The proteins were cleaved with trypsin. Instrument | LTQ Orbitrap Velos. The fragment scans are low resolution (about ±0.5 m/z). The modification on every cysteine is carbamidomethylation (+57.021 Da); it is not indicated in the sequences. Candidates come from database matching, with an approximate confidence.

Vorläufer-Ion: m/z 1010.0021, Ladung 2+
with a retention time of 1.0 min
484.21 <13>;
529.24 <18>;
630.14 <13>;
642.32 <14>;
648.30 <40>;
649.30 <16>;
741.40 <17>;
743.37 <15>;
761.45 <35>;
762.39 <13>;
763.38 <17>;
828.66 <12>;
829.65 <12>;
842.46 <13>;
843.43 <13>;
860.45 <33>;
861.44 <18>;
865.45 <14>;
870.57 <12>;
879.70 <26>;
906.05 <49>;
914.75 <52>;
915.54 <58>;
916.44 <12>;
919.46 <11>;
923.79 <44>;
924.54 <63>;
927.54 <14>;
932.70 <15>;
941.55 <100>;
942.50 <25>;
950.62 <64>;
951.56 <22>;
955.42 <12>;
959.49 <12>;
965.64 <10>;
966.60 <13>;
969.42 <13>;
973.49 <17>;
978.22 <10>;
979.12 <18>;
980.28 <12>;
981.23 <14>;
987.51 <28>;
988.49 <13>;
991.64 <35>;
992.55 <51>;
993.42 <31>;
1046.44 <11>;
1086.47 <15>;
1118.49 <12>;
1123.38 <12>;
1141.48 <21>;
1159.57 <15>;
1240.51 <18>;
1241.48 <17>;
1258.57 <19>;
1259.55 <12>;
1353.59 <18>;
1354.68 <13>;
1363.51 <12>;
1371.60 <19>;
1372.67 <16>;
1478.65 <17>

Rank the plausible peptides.
TAPVTADSTESVVLKEEAAT [0.99]

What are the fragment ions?
648.30 is y(6), 649.30 is y(6) M+1, 743.37 is b(8), 761.45 is y(7), 762.39 is y(7) M+1, 842.46 is y(8)-H2O, 860.45 is y(8), 861.44 is y(8) M+1, 923.79 is y(18)(2+), 941.55 is y(9)-H2O or b(19)-H2O(2+), 950.62 is b(19)(2+) or y(19)-H2O(2+), 955.42 is b(10)-H2O, 959.49 is y(9), 973.49 is b(10), 1046.44 is y(10), 1141.48 is b(12)-H2O, 1159.57 is b(12), 1240.51 is b(13)-H2O, 1241.48 is b(13)-H2O M+1, 1258.57 is b(13), 1259.55 is b(13) M+1, 1353.59 is b(14)-H2O, 1354.68 is b(14)-H2O M+1, 1371.60 is b(14), 1372.67 is b(14) M+1, 1478.65 is y(14)

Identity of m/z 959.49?
For m/z 959.49, the assignment is y(9): the last 9 residues (VVLKEEAAT), charge 1+.